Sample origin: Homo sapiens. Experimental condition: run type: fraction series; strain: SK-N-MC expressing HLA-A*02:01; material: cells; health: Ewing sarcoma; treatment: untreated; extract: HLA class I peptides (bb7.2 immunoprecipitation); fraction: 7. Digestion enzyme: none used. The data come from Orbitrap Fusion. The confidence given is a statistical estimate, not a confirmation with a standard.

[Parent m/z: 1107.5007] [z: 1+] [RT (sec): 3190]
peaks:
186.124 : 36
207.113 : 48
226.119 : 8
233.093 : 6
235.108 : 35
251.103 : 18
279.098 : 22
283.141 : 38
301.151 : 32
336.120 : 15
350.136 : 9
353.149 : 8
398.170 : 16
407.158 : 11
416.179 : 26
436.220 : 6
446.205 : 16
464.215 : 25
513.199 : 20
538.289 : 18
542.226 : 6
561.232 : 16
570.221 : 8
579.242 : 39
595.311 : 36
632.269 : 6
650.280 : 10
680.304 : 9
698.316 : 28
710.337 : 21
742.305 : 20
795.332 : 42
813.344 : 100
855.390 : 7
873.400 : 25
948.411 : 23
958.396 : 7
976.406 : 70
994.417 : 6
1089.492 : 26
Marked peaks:
186.124	int(GK)
207.113	a(2)
235.108	b(2)
251.103	int(YD-CO)
279.098	int(YD)
301.151	int(DGK)
336.120	int(YDG)
350.136	int(AYD)
398.170	b(3)
407.158	int(AYDG)
416.179	int(DGKD)
464.215	int(YDGK)
513.199	b(4)
538.289	y(4)
542.226	a(5)
570.221	b(5)
595.311	y(5)
680.304	b(6)-H2O
698.316	b(6)
710.337	y(6)
795.332	b(7)-H2O
813.344	b(7)
855.390	y(7)-H2O
873.400	y(7)
948.411	a(8)
958.396	b(8)-H2O
976.406	b(8)
1089.492	parent-H2O
First choice: YAYDGKDYI - leaning or YAYDGKDYL - doubtful
The I/L forms fit the peaks equally well.